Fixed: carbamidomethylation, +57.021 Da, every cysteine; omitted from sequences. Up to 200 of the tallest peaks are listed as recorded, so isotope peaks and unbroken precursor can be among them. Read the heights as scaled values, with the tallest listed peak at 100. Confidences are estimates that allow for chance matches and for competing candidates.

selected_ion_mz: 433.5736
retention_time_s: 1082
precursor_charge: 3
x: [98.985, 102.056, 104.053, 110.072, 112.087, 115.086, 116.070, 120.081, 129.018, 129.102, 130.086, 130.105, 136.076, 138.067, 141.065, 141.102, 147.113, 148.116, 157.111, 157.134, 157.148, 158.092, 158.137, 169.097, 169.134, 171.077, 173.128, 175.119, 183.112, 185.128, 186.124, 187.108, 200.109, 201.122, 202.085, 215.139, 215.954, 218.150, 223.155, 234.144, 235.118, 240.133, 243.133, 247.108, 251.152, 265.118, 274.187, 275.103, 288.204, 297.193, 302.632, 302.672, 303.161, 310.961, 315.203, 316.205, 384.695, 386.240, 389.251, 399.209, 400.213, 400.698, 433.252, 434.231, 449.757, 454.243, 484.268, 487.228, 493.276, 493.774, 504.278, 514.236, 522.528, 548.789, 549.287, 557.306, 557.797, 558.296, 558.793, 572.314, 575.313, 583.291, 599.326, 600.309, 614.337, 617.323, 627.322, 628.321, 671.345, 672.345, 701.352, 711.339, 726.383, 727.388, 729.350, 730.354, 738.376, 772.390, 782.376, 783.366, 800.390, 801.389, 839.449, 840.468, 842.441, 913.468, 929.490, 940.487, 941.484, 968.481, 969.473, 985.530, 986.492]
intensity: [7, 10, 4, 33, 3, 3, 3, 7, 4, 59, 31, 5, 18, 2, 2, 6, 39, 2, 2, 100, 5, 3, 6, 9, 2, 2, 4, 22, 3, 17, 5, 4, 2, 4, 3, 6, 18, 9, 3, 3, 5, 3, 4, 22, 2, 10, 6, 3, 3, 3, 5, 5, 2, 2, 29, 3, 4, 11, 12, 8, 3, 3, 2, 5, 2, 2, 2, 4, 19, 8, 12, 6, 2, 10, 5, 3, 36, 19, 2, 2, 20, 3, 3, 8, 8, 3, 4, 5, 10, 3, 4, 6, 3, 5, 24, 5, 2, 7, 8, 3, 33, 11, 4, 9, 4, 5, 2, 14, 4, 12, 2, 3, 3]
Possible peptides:
#1 ALESNRLEAPAK [almost certain]
Formula: C55H95N17O19
Precursor mass error: -0.0 ppm
Explained intensity: 47%
Cleavages seen: 9 of 11
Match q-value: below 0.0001
Measured neutral mass: 1297.699 Da
Assignments:
E immonium: 102.06
R-NH3 immonium: 112.09
y1-H2O: 129.10
y1-NH3: 130.09
y1-H2O isotope: 130.11
y1: 147.11
y1 isotope: 148.12
a2: 157.13
a2 isotope: 158.14
b2: 185.13
y2-NH3: 201.12
y2: 218.15
int(APA): 240.13
y3-H2O: 297.19
y3: 315.20
y3 isotope: 316.21
y4: 386.24
y8++: 449.76
y9-H2O++: 484.27
int(ESNR): 487.23
y9++: 493.28
y9++ isotope: 493.77
y10-H2O++: 548.79
y10-H2O++ isotope: 549.29
y10++: 557.80
y10++ isotope: 558.30
y10++ 2nd isotope: 558.79
y11++: 614.34
b6: 671.35
b6 isotope: 672.35
b8: 913.47
y9: 985.53

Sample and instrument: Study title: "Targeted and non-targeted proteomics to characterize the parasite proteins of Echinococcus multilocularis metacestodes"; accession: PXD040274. The sample was prepared from Echinococcus multilocularis. The sample: material: metacestode vesicle tissue; method: nanoLC C18, Q Exactive, data-dependent label-free. The sample was digested using trypsin. The data were collected using HCD fragmentation.